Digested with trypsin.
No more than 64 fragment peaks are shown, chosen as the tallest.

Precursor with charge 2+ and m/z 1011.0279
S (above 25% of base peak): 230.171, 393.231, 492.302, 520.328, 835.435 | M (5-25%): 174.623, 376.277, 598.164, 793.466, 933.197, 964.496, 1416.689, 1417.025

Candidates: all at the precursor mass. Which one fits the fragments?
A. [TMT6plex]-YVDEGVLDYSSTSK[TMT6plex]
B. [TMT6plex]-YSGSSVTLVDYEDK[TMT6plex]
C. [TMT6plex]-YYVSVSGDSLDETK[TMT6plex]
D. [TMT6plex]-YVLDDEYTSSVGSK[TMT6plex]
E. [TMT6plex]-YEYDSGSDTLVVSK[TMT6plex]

Answer: D
b and y ions matched: 3 for A, 2 for B, 2 for C, 8 for D and 2 for E.

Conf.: 99%
Fragment matches: 230.171 tag ion | 376.277 y1 | 393.231 b1 | 492.302 b2 | 520.328 y3 | 793.466 y6 | 835.435 b5 | 964.496 b6 | 1416.689 y11